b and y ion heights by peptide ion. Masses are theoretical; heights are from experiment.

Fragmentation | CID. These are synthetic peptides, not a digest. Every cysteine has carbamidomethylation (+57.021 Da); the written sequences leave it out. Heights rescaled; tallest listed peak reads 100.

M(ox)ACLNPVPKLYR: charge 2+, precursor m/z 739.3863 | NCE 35
(219.080 2) (b2)
(338.182 7) (y2)
(379.110 18) (b3)
(388.245 5) (y6^2)
(451.266 8) (y3)
(492.194 6) (b4)
(493.793 4) (y8^2)
(514.257 1) (b9^2)
(550.335 1) (y9^2)
(570.799 1) (b10^2)
(579.361 4) (y4)
(606.237 17) (b5)
(630.350 17) (y10^2)
(652.331 2) (b11^2)
(665.869 3) (y11^2)
(676.414 70) (y5)
(703.290 8) (b6)
(775.482 3) (y6)
(802.359 17) (b7)
(872.535 100) (y7)
(899.411 1) (b8)
(986.578 37) (y8)
(1027.506 2) (b9)
(1099.662 13) (y9)
(1140.590 4) (b10)
(1259.693 3) (y10)
(1303.654 6) (b11)
(1330.730 5) (y11)

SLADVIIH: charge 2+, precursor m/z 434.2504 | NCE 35
(156.077 1) (y1)
(201.123 35) (b2)
(269.161 3) (y2)
(272.160 8) (b3)
(334.192 1) (y6^2)
(382.245 9) (y3)
(387.187 4) (b4)
(390.734 3) (y7^2)
(481.313 7) (y4)
(486.256 5) (b5)
(596.340 17) (y5)
(599.340 1) (b6)
(667.377 100) (y6)

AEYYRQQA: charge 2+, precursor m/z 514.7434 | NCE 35
(201.087 29) (b2)
(218.114 3) (y2)
(346.172 3) (y3)
(364.150 15) (b3)
(406.190 14) (b6^2)
(414.704 100) (y6^2)
(470.220 81) (b7^2)
(479.225 4) (y7^2)
(502.273 18) (y4)
(527.214 3) (b4)
(665.337 33) (y5)
(683.315 9) (b5)
(811.373 24) (b6)
(828.400 60) (y6)

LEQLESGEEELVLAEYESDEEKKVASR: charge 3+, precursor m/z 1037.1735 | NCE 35
(371.193 10) (b3)
(432.257 1) (y4)
(484.277 3) (b4)
(613.319 7) (b5)
(700.351 4) (b6)
(720.852 2) (y12^2)
(757.373 1) (b7)
(785.373 3) (y13^2)
(820.892 8) (y14^2)
(877.434 10) (y15^2)
(886.415 4) (b8)
(926.968 7) (y16^2)
(946.532 2) (y8)
(983.510 4) (y17^2)
(1015.458 2) (b9)
(1048.031 2) (y18^2)
(1112.553 15) (y19^2)
(1144.500 1) (b10)
(1177.074 10) (y20^2)
(1205.585 55) (y21^2)
(1249.101 100) (y22^2)
(1257.584 1) (b11)
(1313.622 63) (y23^2)
(1356.653 2) (b12)
(1370.164 48) (y24^2)
(1424.685 1) (b25^2)
(1434.193 12) (y25^2)
(1440.697 2) (y12)
(1498.715 1) (y26^2)